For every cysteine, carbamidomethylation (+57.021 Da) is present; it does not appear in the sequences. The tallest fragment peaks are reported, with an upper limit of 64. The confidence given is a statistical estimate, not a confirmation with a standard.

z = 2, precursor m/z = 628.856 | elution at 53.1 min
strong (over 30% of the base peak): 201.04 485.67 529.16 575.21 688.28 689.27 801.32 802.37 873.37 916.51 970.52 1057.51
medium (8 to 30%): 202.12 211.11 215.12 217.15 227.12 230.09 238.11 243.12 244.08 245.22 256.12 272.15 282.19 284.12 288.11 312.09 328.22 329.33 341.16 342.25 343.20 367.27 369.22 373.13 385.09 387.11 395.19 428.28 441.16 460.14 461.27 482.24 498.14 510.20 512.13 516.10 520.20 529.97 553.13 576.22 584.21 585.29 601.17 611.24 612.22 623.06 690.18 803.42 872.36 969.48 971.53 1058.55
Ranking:
* SLSPALIDVWR (firm)
Modifications: none
Monoisotopic mass: 1255.6925 Da
Matched intensity: 29%
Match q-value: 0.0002
Protein match: Sporulation protein YpeB (ypeB, P38490)
Position in protein: 68-78
Species: Bacillus subtilis
Order not shown by the fragments: S1-L2, V9-R11
Fragment matches: b2 (201.04), b3 (288.11), y2-H2O (343.20), b4 (385.09), y3 (460.14), y8++ (485.67), y9++ (529.16), y4 (575.21), y5 (688.28), y6 (801.32), y7 (872.36), y8 (969.48)

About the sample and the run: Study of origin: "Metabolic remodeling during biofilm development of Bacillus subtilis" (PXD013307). The material is from Bacillus subtilis subsp. subtilis NCIB 3610 = ATCC 6051 = DSM 10. The protease used was trypsin. The data were collected using HCD fragmentation. Low-resolution MS/MS; allow 0.5 m/z on fragment masses.